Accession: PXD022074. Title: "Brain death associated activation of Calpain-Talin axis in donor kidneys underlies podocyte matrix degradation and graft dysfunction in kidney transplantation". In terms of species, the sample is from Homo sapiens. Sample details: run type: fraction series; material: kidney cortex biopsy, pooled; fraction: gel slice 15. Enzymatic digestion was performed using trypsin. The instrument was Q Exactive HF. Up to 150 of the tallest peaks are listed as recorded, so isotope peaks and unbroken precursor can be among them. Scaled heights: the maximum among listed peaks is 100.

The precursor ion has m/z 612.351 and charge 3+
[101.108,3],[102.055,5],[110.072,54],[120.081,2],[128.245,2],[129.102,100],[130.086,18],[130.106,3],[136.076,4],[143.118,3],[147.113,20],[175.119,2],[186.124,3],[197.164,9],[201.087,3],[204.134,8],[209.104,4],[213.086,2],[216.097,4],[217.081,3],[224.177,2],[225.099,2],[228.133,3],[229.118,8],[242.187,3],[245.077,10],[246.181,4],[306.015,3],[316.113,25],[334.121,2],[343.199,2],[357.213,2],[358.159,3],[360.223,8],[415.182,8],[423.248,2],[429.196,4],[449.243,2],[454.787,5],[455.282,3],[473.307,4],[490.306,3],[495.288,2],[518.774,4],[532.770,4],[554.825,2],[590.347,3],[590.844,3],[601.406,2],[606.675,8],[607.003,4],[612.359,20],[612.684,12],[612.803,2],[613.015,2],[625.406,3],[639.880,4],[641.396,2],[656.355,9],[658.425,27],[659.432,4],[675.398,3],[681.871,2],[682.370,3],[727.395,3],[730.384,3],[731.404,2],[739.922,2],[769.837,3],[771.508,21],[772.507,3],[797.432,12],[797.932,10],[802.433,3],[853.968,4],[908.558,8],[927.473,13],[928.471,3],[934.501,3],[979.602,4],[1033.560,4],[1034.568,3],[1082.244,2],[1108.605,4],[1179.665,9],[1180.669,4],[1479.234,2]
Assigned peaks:
147.113: y1
246.181: y2
360.223: y3
473.307: y4
601.406: y5
658.425: y6
771.508: y7
908.558: y8
454.787: y8^2+
979.602: y9
490.306: y9^2+
554.825: y10^2+
1179.665: y11
590.347: y11^2+
639.880: y12^2+
675.398: y13^2+
739.922: y14^2+
797.432: y15^2+
853.968: y16^2+
242.187: b2
357.213: b3
656.355: b6
727.395: b7
927.473: b9
532.770: b10^2+
681.871: b13^2+
129.102: y1-18
130.086: y1-17
343.199: y3-17
641.396: y6-17
731.404: y14-17^2+
224.177: b2-18
101.108: a1
606.675: p-17^3+
186.124: internal GK
201.087: internal EA
209.104: internal AH
217.081: internal DE-28
228.133: internal LN
229.118: internal LD
245.077: internal DE
316.113: internal DEA
358.159: internal LDE
415.182: internal DEAV
429.196: internal LDEA
102.055: immonium E
110.072: immonium H
130.106: y1-18 isotope
590.844: y11^2+ isotope
607.003: p-17^3+ isotope
659.432: y6 isotope
682.370: b13^2+ isotope
772.507: y7 isotope
797.932: y15^2+ isotope
928.471: b9 isotope
1180.669: y11 isotope
Rank 1: KLDEAVAEAHLGKLNVK, firm, 99%
Theoretical neutral mass: 1834.0312 Da
Share of listed intensity explained: 80%
Cleavages seen: 16 of 16
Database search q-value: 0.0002
Protein: Adenosylhomocysteinase (AHCY, P23526)
Measured neutral mass: 1834.031 Da
Order not shown by the fragments: none